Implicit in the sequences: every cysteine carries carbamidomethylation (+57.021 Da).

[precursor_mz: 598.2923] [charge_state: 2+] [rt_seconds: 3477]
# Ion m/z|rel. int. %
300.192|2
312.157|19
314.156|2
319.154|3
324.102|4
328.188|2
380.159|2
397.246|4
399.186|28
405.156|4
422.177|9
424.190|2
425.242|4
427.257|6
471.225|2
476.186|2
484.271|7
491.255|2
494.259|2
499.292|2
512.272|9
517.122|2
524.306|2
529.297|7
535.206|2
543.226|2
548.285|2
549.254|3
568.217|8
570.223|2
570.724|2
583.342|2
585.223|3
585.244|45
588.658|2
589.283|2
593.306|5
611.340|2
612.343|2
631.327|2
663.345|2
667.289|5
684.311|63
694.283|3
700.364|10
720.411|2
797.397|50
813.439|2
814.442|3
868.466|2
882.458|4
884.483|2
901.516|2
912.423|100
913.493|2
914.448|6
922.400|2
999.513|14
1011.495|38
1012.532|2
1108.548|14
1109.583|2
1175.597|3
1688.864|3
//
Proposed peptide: SPVDIVYCSR
Estimated probability: 99%
Alternatives: n/a
Modified residues: only the fixed ones | Calculated monoisotopic mass: 1194.5703 Da | Precursor error: -0.2 ppm | Source protein: Uncharacterized FAD-binding protein C17H9.12c (SPAC17H9.12c, O13809) | Position in protein: 168-177 | Species: Schizosaccharomyces pombe | Residues whose order the peaks leave open: C8-R10
Marked peaks:
312.157: internal PVD
324.102: internal YC
328.188: internal VDI
399.186: b_4
405.156: y_3-NH3
422.177: y_3
425.242: internal PVDI
427.257: internal VDIV
494.259: b_5-H2O
512.272: b_5
524.306: internal PVDIV
568.217: y_4-NH3
583.342: a_6
585.244: y_4
589.283: prec-H2O^2
611.340: b_6
667.289: y_5-NH3
684.311: y_5
797.397: y_6
912.423: y_7
1011.495: y_8
1108.548: y_9

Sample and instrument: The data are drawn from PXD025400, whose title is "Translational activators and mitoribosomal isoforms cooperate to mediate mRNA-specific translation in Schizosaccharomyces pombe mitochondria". The sample derives from Schizosaccharomyces pombe 927. Recorded for this sample: material: mitochondria; extract: anti-cMyc immunoprecipitate. Proteins were digested with trypsin. The spectra were recorded on timsTOF Pro.